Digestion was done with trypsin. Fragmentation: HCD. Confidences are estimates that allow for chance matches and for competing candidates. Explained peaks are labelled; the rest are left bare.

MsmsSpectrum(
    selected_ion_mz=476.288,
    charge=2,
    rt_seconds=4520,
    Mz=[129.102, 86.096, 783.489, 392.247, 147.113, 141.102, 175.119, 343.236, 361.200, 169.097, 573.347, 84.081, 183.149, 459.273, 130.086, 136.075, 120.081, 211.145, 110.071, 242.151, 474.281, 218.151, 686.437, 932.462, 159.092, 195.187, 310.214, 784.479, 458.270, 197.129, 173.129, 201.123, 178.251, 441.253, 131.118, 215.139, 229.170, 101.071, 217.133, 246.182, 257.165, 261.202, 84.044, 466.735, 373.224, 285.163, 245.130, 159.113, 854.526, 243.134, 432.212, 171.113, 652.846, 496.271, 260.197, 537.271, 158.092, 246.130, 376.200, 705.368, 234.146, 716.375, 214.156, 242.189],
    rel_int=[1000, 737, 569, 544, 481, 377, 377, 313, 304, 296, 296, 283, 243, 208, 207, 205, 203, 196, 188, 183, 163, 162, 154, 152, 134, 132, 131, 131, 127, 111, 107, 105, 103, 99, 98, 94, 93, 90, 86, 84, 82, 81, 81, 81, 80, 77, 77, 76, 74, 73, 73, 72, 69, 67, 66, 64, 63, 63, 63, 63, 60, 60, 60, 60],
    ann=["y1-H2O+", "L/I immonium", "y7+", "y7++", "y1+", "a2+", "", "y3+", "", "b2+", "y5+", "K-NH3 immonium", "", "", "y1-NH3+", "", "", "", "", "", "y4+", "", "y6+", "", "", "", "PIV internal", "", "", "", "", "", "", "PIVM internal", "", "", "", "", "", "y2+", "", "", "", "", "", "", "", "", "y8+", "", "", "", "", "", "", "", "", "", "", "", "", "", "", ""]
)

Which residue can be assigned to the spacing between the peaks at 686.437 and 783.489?
The peaks are 97.052 apart, matching proline (P) with residue mass 97.053.

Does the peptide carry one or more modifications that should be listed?
Modifications to report: none.

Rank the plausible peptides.
  PAPIVMPVK | 99%

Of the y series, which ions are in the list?
y1, y2, y3, y4, y5, y6, y7 and y8.

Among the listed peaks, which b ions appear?
b2.